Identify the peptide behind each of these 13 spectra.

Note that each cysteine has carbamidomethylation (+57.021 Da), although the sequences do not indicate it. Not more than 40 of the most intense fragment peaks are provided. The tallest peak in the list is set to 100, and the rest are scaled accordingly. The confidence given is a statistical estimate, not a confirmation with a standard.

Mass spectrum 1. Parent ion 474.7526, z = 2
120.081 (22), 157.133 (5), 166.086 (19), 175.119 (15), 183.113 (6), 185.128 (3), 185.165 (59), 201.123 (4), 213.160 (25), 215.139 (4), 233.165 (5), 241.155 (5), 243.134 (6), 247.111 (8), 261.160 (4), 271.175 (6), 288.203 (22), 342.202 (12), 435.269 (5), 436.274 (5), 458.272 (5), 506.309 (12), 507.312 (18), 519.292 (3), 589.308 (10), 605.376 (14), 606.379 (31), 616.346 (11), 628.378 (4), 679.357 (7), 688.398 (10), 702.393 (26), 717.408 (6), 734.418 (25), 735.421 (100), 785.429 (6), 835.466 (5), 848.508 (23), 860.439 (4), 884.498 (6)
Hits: {"VM(ox)LWDLR": "99%"}
Intensity explained: 18%
Bond coverage: 4 of 6
Stretches of unproven order: V1-M2, W4-D5
Marked peaks:
y1 175.119
b2-CH4SO 183.113
b2 247.111
y2-NH3 271.175
y2 288.203
y4 589.308
y5 702.393
y6-CH4SO 785.429

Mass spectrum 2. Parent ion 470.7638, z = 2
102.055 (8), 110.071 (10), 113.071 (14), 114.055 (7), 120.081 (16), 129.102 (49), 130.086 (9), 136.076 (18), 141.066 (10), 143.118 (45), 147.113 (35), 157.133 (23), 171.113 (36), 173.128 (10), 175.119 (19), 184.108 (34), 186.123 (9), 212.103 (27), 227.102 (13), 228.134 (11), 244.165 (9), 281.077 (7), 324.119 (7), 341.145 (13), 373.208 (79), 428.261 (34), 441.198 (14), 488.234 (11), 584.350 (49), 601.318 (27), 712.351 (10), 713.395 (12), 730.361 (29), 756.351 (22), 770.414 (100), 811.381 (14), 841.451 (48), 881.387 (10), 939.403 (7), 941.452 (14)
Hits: {"VAGEGVGPVR": "99%"}
Intensity explained: 39%
Bond coverage: 6 of 9
Stretches of unproven order: G5-V6, G7-V9
Marked peaks:
immonium E 102.055
a2 143.118
b2 171.113
y1 175.119
b3 228.134
y4 428.261
y6 584.350
y7 713.395
y8 770.414
y9 841.451

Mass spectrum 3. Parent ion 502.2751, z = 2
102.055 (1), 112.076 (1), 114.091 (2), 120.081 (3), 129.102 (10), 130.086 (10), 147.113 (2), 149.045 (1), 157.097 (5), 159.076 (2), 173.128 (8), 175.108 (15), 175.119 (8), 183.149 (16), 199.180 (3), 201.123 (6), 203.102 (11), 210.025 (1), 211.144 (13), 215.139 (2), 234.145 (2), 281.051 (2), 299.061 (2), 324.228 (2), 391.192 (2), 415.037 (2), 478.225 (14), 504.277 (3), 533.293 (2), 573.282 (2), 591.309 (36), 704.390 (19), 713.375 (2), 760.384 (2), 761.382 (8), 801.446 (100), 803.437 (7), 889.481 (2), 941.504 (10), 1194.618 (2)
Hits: {"TTPLLSSER": "99%"}
Intensity explained: 75%
Bond coverage: 6 of 8
Stretches of unproven order: S7-E8
Marked peaks:
immonium E 102.055
LS-CO internal 173.128
a2 175.108
y1 175.119
PL-CO internal 183.149
LS internal 201.123
b2 203.102
PL internal 211.144
PLL internal 324.228
y3 391.192
y4 478.225
y5 591.309
y6 704.390
y7 801.446

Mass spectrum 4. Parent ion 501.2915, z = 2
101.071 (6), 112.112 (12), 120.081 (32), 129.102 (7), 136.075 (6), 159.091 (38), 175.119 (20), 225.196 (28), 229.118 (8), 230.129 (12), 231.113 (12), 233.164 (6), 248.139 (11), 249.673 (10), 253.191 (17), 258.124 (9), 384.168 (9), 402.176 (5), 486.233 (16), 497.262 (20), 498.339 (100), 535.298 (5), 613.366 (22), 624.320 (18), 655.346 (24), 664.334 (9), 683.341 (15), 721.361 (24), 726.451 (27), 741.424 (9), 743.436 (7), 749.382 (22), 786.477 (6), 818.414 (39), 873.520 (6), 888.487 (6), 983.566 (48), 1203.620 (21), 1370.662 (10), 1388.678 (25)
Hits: {"QFLDPLLR": "99%"}
Intensity explained: 36%
Bond coverage: 5 of 7
Stretches of unproven order: P5-L7
Marked peaks:
a1 101.071
immonium F 120.081
y1 175.119
a2 248.139
y4++ 249.673
b2-H2O 258.124
b4-H2O 486.233
y4 498.339
y5 613.366
y6 726.451
y7 873.520

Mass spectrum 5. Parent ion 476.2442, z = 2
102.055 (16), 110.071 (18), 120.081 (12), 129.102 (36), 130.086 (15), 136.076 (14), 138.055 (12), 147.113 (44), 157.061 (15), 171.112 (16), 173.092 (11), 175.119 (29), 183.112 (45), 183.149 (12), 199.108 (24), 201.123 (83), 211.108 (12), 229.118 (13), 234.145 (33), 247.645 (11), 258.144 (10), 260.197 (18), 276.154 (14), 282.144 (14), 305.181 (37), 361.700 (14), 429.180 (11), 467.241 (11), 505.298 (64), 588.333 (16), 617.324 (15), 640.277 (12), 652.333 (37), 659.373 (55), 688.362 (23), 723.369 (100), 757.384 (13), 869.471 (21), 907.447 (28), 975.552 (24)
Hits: {"EVAM(ox)SIASK": "99%"}
Intensity explained: 61%
Bond coverage: 6 of 8
Stretches of unproven order: E1-V2, S5-I6
Marked peaks:
a1 102.055
y1-H2O 129.102
y1-NH3 130.086
y1 147.113
VA internal 171.112
a2 201.123
b2-H2O 211.108
b2 229.118
y2 234.145
b3-H2O 282.144
y3 305.181
b4-H2O 429.180
p-H2O++ 467.241
y5 505.298
y6-CH4SO 588.333
y6 652.333
y7-CH4SO 659.373
y7 723.369

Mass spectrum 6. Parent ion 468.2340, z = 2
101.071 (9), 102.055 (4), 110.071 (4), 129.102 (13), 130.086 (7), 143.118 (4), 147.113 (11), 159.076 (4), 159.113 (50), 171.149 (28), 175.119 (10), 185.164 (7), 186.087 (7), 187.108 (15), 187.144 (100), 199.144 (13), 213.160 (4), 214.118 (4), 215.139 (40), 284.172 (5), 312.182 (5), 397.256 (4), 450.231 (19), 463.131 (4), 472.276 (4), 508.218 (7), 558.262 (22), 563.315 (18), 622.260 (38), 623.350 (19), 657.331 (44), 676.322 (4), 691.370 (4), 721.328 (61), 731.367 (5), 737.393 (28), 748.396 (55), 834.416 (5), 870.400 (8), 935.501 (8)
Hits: {"TLVNDM(ox)AR": "99%"}
Intensity explained: 47%
Bond coverage: 5 of 7
Stretches of unproven order: D5-A7
Marked peaks:
y1 175.119
a2 187.144
b2 215.139
y4 508.218
y5-CH4SO 558.262
y5 622.260
y6-CH4SO 657.331
y6 721.328
y7 834.416

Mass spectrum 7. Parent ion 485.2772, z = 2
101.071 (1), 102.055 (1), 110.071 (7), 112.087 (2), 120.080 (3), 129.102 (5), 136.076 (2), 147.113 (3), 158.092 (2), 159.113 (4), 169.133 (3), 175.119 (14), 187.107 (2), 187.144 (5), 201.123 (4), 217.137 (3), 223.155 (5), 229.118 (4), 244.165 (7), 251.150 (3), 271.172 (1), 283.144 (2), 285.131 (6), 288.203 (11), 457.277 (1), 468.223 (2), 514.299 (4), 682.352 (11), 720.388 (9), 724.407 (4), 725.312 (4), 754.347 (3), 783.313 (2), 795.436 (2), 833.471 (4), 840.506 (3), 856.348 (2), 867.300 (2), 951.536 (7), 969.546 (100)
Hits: {"EVARPEIR": "99%"}
Intensity explained: 62%
Bond coverage: 5 of 7
Stretches of unproven order: A3-R4, P5-E6
Marked peaks:
a1 102.055
immonium R-NH3 112.087
y1-NH3 158.092
y1 175.119
a2 201.123
b2 229.118
y2 288.203
y4 514.299
b6 682.352
y6-NH3 724.407
b7 795.436
y7 840.506
p 969.546

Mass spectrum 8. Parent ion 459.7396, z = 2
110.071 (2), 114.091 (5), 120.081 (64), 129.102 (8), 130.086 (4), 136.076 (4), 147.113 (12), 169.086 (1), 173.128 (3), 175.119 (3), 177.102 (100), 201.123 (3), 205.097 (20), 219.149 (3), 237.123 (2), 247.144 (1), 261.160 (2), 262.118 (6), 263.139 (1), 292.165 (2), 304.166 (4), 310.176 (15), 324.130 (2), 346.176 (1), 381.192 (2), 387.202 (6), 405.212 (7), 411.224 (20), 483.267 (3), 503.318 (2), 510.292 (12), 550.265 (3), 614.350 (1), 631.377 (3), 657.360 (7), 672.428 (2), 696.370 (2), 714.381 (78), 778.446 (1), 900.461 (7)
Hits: {"GFGFVTYK": "99%"}
Intensity explained: 88%
Bond coverage: 6 of 7
Stretches of unproven order: G1-F2
Marked peaks:
immonium F 120.081
y1-H2O 129.102
y1-NH3 130.086
immonium Y 136.076
y1 147.113
VT-CO internal 173.128
a2 177.102
VT internal 201.123
b2 205.097
FV-CO internal 219.149
FV internal 247.144
b3 262.118
y2-H2O 292.165
GFV internal 304.166
y2 310.176
GFVT internal 405.212
y3 411.224
y4 510.292
y5 657.360
y6-H2O 696.370
y6 714.381

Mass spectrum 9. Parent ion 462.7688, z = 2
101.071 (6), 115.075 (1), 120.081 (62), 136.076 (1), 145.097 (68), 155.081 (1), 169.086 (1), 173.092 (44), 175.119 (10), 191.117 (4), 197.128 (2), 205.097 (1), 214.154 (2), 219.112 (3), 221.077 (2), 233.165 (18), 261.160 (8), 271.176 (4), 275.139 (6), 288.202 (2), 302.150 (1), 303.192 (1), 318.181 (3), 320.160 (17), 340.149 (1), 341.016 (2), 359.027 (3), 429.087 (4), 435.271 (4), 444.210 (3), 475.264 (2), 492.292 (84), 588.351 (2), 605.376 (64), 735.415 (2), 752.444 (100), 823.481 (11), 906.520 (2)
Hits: {"TAFLGFLR": "99%"}
Intensity explained: 93%
Bond coverage: 7 of 7
Stretches of unproven order: none
Marked peaks:
immonium F 120.081
a2 145.097
b2-H2O 155.081
b2 173.092
y1 175.119
AF-CO internal 191.117
GF internal 205.097
AF internal 219.112
FL-CO internal 233.165
FL internal 261.160
y2-NH3 271.176
y2 288.202
b3-H2O 302.150
y5++ 303.192
FLG internal 318.181
b3 320.160
y3 435.271
y4-NH3 475.264
y4 492.292
y5-NH3 588.351
y5 605.376
y6-NH3 735.415
y6 752.444
y7 823.481

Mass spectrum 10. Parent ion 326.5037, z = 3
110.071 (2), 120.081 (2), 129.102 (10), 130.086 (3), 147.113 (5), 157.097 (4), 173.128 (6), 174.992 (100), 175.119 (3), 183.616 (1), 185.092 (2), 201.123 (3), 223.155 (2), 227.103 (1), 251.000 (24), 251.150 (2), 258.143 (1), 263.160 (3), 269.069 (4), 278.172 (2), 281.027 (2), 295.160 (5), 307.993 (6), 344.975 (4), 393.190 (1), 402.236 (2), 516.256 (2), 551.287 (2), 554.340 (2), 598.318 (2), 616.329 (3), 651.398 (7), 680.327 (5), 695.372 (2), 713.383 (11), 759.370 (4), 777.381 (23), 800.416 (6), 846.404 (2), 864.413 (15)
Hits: {"ISPEM(ox)KEK": "99%"}
Intensity explained: 34%
Bond coverage: 5 of 7
Stretches of unproven order: M5-E7
Marked peaks:
y1-H2O 129.102
y1-NH3 130.086
y1 147.113
a2 173.128
b2 201.123
y2-H2O 258.143
y4 551.287
y5-CH4SO 616.329
y5 680.327
y6-CH4SO 713.383
y6-H2O 759.370
y6 777.381
y7-CH4SO 800.416
y7-H2O 846.404
y7 864.413

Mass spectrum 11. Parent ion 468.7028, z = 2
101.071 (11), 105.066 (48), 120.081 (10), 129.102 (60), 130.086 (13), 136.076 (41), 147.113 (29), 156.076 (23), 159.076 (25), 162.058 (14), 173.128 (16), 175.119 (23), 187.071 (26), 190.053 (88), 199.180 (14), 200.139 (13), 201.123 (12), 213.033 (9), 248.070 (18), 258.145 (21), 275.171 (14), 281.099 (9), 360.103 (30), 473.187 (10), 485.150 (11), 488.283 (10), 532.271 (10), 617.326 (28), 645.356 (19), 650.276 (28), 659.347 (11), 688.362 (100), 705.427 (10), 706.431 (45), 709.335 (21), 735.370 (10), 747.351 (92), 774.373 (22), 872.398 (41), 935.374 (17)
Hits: {"(ac)-M(ox)DDEIQK": "98%"}
Intensity explained: 37%
Bond coverage: 3 of 6
Stretches of unproven order: D2-I5
Marked peaks:
immonium Q 101.071
y1-H2O 129.102
y1-NH3 130.086
y1 147.113
a1 162.058
b1 190.053
y2-NH3 258.145
y2 275.171
DDE internal 360.103
DDEI internal 473.187
b4-CH4SO 485.150
y6 747.351

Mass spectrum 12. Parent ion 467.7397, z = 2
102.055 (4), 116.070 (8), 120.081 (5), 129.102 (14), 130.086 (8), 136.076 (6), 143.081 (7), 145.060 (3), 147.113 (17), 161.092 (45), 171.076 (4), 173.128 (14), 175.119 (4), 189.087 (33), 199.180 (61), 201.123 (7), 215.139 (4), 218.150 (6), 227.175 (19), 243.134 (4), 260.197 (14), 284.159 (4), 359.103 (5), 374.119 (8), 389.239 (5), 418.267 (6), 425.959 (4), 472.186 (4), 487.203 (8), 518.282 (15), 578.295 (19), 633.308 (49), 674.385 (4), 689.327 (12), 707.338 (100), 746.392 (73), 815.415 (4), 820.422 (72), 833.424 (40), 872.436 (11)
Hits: {"TSLDEELK": "99%"}
Intensity explained: 51%
Bond coverage: 7 of 7
Stretches of unproven order: none
Marked peaks:
immonium E 102.055
y1-H2O 129.102
y1-NH3 130.086
y1 147.113
a2 161.092
b2-H2O 171.076
SL-CO internal 173.128
b2 189.087
SL internal 201.123
EL-CO internal 215.139
EL internal 243.134
y2 260.197
b3-H2O 284.159
DEE internal 374.119
y3 389.239
LDEE internal 487.203
y4 518.282
y5 633.308
y6 746.392
y7-H2O 815.415
y7 833.424

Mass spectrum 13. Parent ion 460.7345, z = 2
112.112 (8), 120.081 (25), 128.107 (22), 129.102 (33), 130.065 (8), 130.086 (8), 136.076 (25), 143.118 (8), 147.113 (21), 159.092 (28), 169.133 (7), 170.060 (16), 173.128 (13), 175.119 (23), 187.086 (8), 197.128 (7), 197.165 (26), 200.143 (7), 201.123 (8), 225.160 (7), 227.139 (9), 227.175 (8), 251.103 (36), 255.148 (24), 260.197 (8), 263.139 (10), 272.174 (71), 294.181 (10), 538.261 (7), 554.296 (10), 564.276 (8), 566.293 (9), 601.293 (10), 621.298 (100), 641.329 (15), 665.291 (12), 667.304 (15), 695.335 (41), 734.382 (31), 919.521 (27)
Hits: {"WIGYEPR": "99%"}
Intensity explained: 40%
Bond coverage: 5 of 6
Stretches of unproven order: Y4-E5
Marked peaks:
immonium Y 136.076
immonium W 159.092
y1 175.119
y2-NH3 255.148
y2 272.174
y4 564.276
y5 621.298
y6 734.382

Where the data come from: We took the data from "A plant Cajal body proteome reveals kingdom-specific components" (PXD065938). Organism: Nicotiana benthamiana. Enzyme used for proteolysis: trypsin. Fragment m/z values are singly charged equivalents where a charge could be assigned, and as recorded otherwise.